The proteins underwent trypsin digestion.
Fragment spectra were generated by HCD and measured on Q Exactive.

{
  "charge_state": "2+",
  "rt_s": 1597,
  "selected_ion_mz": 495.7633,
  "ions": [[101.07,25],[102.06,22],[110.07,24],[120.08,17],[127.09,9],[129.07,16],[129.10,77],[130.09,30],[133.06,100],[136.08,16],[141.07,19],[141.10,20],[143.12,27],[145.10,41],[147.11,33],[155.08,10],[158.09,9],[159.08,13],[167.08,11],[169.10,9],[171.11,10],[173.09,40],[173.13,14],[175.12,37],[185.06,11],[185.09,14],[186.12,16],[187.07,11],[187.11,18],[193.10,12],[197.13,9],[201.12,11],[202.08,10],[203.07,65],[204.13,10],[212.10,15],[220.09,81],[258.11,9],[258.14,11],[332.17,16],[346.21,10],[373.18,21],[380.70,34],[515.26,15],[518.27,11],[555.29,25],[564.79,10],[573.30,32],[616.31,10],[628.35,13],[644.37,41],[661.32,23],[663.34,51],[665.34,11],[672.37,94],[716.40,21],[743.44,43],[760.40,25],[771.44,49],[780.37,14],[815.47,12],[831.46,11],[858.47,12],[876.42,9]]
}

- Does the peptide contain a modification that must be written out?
  The answer is no.

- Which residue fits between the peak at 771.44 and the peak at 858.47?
  The separation is 87.03, consistent with serine (S) at residue mass 87.03.

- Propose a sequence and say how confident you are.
  RTDVTVVSN [very strong]

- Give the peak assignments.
  y1 (133.06), y2 (220.09), b3 (373.18), b5 (573.30), b6 (672.37), b7 (771.44), b8 (858.47), y2-18 (202.08), y2-17 (203.07), b5-18 (555.29), a6 (644.37), a7 (743.44)

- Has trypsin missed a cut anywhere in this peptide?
  1, located after R1.

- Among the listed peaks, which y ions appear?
  y1 and y2.

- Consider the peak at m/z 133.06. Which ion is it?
  Peak at m/z 133.06, assigned y1: the last residue (N), charge 1+.

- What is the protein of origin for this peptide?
  Late embryogenesis abundant protein (D9Q98_001402, A0A9D4U0P0), residues 24 to 32; number of other genes with the same peptide: 1.